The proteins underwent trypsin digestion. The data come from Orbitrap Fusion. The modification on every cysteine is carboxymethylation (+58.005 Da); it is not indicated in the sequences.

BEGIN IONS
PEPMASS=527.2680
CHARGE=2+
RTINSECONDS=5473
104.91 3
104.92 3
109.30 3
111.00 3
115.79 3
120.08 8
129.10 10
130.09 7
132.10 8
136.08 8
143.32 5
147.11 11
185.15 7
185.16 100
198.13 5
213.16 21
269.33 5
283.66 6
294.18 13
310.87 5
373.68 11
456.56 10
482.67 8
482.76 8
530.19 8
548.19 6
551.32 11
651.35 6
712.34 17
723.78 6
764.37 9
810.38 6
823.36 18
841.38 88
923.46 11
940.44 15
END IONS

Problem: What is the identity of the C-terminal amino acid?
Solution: The residue is lysine (K).

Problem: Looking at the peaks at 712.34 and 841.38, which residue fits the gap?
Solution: The spacing comes out at 129.04. That corresponds to glutamate (E), residue mass 129.04.

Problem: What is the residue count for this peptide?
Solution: Its length is 9 residues.

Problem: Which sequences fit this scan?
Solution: LVECGSLFK (confidence 0.99)

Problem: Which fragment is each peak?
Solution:
ion	m/z
Imm-F	120.08
y1-H2O	129.10
y1-NH3	130.09
y1	147.11
a2	185.16
b2	213.16
y2	294.18
y5	551.32
y6	712.34
y7-H2O	823.36
y7	841.38
y8	940.44

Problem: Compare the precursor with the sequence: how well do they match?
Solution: +0.2 ppm, based on a calculated m/z of 527.2679.

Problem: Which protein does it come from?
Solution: Plexin-B2 (Plxnb2, B2RXS4), residues 109 to 117.

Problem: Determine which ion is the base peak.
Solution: Ion: a2. m/z: 185.16. Corresponds to the first 2 residues (LV), charge 1+, minus CO.